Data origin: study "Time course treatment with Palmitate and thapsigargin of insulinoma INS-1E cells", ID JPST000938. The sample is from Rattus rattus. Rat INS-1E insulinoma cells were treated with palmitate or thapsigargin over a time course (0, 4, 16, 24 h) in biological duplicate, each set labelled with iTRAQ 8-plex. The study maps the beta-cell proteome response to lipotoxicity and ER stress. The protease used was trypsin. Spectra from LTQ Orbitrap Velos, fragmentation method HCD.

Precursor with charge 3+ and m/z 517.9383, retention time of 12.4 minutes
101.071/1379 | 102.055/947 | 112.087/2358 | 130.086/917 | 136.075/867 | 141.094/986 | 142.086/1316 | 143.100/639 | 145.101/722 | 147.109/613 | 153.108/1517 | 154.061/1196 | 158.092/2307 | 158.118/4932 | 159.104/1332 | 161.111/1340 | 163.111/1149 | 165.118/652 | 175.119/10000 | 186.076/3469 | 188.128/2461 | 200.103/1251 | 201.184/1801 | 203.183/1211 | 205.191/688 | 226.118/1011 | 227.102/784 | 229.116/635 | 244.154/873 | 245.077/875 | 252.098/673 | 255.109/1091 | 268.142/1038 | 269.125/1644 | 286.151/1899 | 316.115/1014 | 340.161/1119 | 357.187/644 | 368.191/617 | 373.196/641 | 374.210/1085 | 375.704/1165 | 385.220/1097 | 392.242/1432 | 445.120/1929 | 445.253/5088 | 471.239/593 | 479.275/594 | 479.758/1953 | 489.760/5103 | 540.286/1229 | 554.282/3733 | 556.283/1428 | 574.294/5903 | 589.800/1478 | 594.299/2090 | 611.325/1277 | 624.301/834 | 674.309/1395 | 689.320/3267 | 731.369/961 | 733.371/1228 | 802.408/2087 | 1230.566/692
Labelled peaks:
y1 +R: 175.12
y3 +AQ: 374.21
y4 +A: 445.25
y5 +E: 574.29
y6 +D: 689.32
y7 +L: 802.41
y8^2 +R: 479.76
b1 +[iTRAQ8plex]-S: 392.24
b2 +S: 479.28
b3 +D: 594.30
b4^2 +R: 375.70
b6^2 +LD: 489.76
b7^2 +E: 554.28
b8^2 +A: 589.80
y1-NH3: 158.09
y2-NH3: 286.15
y3-NH3: 357.19
y5-H2O: 556.28
y8-NH3^2: 471.24
b4-NH3: 733.37
internal AQ: 200.10
internal LD: 229.12
internal DE: 245.08
internal DEA: 316.12
internal DRL: 385.22
imm(Q): 101.07
imm(E): 102.06
imm(R-NH3): 112.09
Suggested sequence: [iTRAQ8plex]-SSDRLDEAAQR, 0.99
Modifications: an iTRAQ 8-plex tag on the N-terminus; Molecular formula: C55[13C]7H106N21[15N]O24; Theoretical neutral mass: 1550.7956 Da; Precursor mass error: -1.6 ppm; Bonds covered: 9 of 10; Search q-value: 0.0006; Observed mass: 1550.793 Da